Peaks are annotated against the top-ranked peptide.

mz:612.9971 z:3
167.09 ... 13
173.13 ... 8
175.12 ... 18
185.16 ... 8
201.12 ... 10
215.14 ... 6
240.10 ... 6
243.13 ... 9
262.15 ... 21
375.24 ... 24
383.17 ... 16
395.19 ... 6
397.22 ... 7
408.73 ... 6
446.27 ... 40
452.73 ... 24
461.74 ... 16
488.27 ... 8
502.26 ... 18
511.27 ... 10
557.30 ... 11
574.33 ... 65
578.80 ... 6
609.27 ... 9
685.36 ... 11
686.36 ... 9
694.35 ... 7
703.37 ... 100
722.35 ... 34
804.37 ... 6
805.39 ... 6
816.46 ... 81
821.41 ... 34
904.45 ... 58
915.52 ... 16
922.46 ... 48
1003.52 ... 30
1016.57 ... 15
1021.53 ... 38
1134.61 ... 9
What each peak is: {"y1+": 175.12, "y2+": 262.15, "y3+": 375.24, "y4+": 446.27, "y5+": 574.33, "y6+": 703.37, "y7+": 816.46, "y7++": 408.73, "y8+": 915.52, "y9+": 1016.57, "b3+": 383.17, "b5+": 609.27, "b6+": 722.35, "b7+": 821.41, "b8+": 922.46, "b8++": 461.74, "b9+": 1021.53, "b9++": 511.27, "b10+": 1134.61, "y5-NH3+": 557.30, "y6-H2O+": 685.36, "b8-H2O+": 904.45, "b8-H2O++": 452.73, "b9-H2O+": 1003.52, "b9-H2O++": 502.26, "a6+": 694.35, "VT-CO internal": 173.13, "VT internal": 201.12, "EL-CO internal": 215.14, "EL internal": 243.13}
Rank 1: STH[Carbamidomethyl]PELVTVIEQALSR (65%); or [Carbamidomethyl]-STHPELVTVIEQALSR (5%); or other (30%)
Same sequence; the site is what is uncertain.
Measured neutral mass: 1835.969 Da

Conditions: The sample was sourced from Arabidopsis thaliana. The digestion used trypsin.